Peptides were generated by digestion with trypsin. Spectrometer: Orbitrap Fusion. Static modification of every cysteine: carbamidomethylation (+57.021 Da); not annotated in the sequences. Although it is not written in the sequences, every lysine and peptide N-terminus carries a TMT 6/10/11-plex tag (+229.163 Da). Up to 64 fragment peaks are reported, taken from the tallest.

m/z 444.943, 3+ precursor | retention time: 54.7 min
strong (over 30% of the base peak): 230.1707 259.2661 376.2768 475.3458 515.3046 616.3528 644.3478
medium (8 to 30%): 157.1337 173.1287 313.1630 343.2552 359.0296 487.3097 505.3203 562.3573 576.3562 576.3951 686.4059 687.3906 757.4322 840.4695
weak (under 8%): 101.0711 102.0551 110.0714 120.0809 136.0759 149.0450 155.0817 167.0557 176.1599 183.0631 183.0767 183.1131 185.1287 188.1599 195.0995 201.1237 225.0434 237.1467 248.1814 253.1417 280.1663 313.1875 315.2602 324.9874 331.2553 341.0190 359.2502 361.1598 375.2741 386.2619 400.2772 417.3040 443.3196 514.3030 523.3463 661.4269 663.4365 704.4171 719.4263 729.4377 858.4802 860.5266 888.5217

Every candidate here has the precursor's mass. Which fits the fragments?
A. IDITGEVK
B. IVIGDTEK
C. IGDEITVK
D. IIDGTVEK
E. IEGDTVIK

C (IGDEITVK). Looking at matched b and y ions, we get 5 for A, 3 for B, 9 for C, 4 for D and 3 for E.

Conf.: 99%
Fragment assignments:
mz,ion
102.0551,imm. E
173.1287,TV-CO internal
183.1131,TV-H2O internal
201.1237,TV internal
230.1707,whole tag
315.2602,a1
343.2552,b1
359.2502,y1-NH3
376.2768,y1
400.2772,b2
475.3458,y2
487.3097,a3
515.3046,b3
576.3951,y3
616.3528,a4
644.3478,b4
729.4377,a5
757.4322,b5
840.4695,b6-H2O
858.4802,b6